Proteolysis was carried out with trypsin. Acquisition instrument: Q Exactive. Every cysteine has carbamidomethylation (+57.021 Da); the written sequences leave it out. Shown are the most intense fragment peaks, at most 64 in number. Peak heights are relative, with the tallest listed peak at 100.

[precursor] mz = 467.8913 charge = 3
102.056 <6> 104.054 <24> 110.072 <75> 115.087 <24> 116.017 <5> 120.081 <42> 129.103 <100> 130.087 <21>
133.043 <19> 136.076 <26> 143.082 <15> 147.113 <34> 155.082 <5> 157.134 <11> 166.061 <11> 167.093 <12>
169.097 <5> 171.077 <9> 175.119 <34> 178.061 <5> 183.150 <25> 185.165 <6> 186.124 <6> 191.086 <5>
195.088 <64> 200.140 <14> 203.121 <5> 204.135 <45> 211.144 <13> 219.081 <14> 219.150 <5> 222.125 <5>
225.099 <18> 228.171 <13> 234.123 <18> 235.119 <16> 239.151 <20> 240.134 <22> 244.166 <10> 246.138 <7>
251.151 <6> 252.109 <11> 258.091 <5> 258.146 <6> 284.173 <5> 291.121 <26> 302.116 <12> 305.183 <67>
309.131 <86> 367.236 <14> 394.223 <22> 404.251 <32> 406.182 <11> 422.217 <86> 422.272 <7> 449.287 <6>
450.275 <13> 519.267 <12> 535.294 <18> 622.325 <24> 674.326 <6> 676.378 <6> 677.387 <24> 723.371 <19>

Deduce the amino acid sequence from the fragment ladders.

The precursor, m/z 467.8913 with charge state 3+, has neutral mass 1400.652 Da.

Here is the y series, read from the C-terminus and starting from water plus a proton (19.018):
y1 147.113: +128.095 = K
y2 204.135: +57.022 = G
y3 305.183: +101.048 = T
y4 404.251: +99.068 = V
y5 535.294: +131.043 = M
y6 622.325: +87.031 = S
y7 723.371: +101.046 = T
How far from the last y ion to MH+? 678.29 = an open gap

We read the b series from the N-terminus, starting from a proton (1.007):
b2 195.088: +194.081 = possibly G + H
b3 309.131: +114.043 = N
b4 422.217: +113.086 = L/I
b5 519.267: +97.050 = P

Given the precursor mass, the b ion at 519.267 and the y ion at 723.371 break bonds that are 160.03 apart: C(+57.02)

Putting the steps together: <gap 194.081>NLPCTSMVTGK. This is not a full sequence. Each L may be isoleucine.

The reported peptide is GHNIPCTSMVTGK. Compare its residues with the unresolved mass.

- GH: calculated 194.080, observed 194.081
Whole peptide: calculated 1400.654 Da, measured 1400.652.

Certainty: 99%
Explained peaks: 104.054 -> imm(M) | 110.072 -> imm(H) | 129.103 -> y1-H2O+ | 130.087 -> y1-NH3+ | 133.043 -> imm(C(cam)) | 147.113 -> y1+ | 167.093 -> a2+ | 183.150 -> internal IP-CO | 186.124 -> y2-H2O+ | 191.086 -> internal SM-CO | 195.088 -> b2+ | 204.135 -> y2+ | 211.144 -> internal IP | 219.081 -> internal SM | 240.134 -> internal VTG-H2O | 252.109 -> internal HN | 258.091 -> internal PC | 258.146 -> internal VTG | 291.121 -> b3-H2O+ | 305.183 -> y3+ | 309.131 -> b3+ | 394.223 -> a4+ | 404.251 -> y4+ | 422.217 -> b4+ | 519.267 -> b5+ | 535.294 -> y5+ | 622.325 -> y6+ | 723.371 -> y7+